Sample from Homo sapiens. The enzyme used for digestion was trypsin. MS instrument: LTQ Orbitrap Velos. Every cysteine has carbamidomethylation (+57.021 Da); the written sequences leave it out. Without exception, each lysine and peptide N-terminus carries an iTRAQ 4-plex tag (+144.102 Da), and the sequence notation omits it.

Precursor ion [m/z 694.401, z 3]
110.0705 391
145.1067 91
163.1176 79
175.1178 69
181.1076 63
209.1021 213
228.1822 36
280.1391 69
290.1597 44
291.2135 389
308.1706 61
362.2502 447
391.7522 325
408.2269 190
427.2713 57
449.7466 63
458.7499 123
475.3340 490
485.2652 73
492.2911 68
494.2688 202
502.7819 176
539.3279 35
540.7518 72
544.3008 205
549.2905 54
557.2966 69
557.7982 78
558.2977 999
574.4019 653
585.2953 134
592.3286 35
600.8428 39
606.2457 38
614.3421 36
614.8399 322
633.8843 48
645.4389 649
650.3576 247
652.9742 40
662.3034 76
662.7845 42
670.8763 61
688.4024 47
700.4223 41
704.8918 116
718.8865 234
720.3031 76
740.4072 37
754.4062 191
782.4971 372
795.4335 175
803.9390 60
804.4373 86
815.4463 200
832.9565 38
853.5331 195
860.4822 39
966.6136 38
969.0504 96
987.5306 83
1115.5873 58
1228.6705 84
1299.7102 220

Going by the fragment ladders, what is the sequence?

The precursor sits at m/z 694.401 with charge 3+, so the neutral mass is 2080.181 Da.

The y series is read from the C-terminus and starts from water plus a proton (19.018):
y1 291.2135: +272.1957 = K(+144.10)
y2 362.2502: +71.0367 = A
y3 475.3340: +113.0838 = L/I
y4 574.4019: +99.0679 = V
y5 645.4389: +71.0370 = A
y6 782.4971: +137.0582 = H
y7 853.5331: +71.0360 = A
y8 966.6136: +113.0805 = L/I
Gap from the last y ion to MH+: 1114.57 = a gap, left open

b series from the N-terminal end, starting value H+ (1.007):
b? 700.4223: +699.4150 = a gap, left open
b? 815.4463: +115.0240 = D
b? 987.5306: +172.0843 = maybe A + T; order not shown
b? 1115.5873: +128.0567 = Q
b? 1228.6705: +113.0832 = L/I
b? 1299.7102: +71.0397 = A

Reading, N- to C-terminus: [gap 699.4150]D[gap 172.0843]QLAHAVLAK (unresolved stretches are given as masses). L stands for leucine or isoleucine, which have the same mass.

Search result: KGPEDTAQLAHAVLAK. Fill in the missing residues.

The gap of 699.4150 is (+144.10)-K(+144.10)GPE, calculated 699.416.
The gap of 172.0843 is TA, calculated 172.085.
Calculated mass 2080.201 Da; observed 2080.181 Da.

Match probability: 99%
Ions assigned:
| m/z | ion |
|---|---|
| 110.0705 | imm H |
| 145.1067 | intact tag |
| 181.1076 | AH-CO internal |
| 209.1021 | AH internal |
| 280.1391 | AHA internal |
| 291.2135 | y1+ |
| 308.1706 | HAV internal |
| 362.2502 | y2+ |
| 391.7522 | y6++ |
| 408.2269 | b5++ |
| 427.2713 | y7++ |
| 449.7466 | b6-H2O++ |
| 458.7499 | b6++ |
| 475.3340 | y3+ |
| 485.2652 | b7-H2O++ |
| 494.2688 | b7++ |
| 539.3279 | y9-NH3++ |
| 549.2905 | b8-H2O++ |
| 558.2977 | b8++ |
| 574.4019 | y4+ |
| 614.8399 | b9++ |
| 633.8843 | y11++ |
| 645.4389 | y5+ |
| 650.3576 | b10++ |
| 688.4024 | p-H2O+++ |
| 700.4223 | b4+ |
| 718.8865 | b11++ |
| 754.4062 | b12++ |
| 782.4971 | y6+ |
| 795.4335 | b13-NH3++ |
| 803.9390 | b13++ |
| 804.4373 | y14++ |
| 815.4463 | b5+ |
| 832.9565 | y15++ |
| 853.5331 | y7+ |
| 860.4822 | b14++ |
| 966.6136 | y8+ |
| 987.5306 | b7+ |
| 1115.5873 | b8+ |
| 1228.6705 | b9+ |
| 1299.7102 | b10+ |